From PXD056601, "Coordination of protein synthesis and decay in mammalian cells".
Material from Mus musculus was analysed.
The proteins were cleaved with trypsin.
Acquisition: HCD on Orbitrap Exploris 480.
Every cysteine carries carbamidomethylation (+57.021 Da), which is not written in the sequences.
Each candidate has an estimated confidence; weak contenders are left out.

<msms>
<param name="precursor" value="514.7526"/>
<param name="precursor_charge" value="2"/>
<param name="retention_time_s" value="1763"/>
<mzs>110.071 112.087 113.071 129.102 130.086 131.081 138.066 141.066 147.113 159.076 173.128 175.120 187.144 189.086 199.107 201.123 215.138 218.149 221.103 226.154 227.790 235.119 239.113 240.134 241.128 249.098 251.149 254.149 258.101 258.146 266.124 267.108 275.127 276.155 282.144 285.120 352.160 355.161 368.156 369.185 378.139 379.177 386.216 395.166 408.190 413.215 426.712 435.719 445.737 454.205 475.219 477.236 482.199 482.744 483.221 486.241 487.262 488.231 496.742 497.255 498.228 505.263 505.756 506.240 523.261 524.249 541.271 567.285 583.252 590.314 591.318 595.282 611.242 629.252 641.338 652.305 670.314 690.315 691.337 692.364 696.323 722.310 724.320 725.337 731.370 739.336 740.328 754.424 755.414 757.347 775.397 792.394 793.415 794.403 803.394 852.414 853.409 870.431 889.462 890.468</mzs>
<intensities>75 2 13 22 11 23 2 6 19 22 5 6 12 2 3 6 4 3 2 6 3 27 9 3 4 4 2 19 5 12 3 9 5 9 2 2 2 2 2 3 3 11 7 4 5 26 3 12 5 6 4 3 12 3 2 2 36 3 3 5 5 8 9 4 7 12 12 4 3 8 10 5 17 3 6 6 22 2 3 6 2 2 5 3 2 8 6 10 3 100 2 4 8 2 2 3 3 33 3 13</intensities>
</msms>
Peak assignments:
147.113: y1+
276.155: y2+
413.215: y3+
541.271: y4+
670.314: y5+
757.347: y6+
379.177: y6++
870.431: y7+
435.719: y7++
486.241: y8++
159.076: b2+
488.231: b5+
129.102: y1-H2O+
130.086: y1-NH3+
258.146: y2-H2O+
523.261: y4-H2O+
524.249: y4-NH3+
652.305: y5-H2O+
739.336: y6-H2O+
852.414: y7-H2O+
853.409: y7-NH3+
426.712: y7-H2O++
477.236: y8-H2O++
141.066: b2-H2O+
254.149: b3-H2O+
131.081: a2+
506.240: precursor-NH3++
173.128: int(LS-CO)
187.144: int(TL-CO)
201.123: int(LS)
215.138: int(TL)
239.113: int(HE-CO)
249.098: int(HE-H2O)
266.124: int(QH)
267.108: int(HE)
395.166: int(EQH)
482.199: int(SEQH)
110.071: Imm-H
Best hit: GTLSEQHEK 0.99
PTMs: none; Share of listed intensity explained: 62%; Backbone bonds with an ion: 8 of 8; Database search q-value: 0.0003; Organism: Mus musculus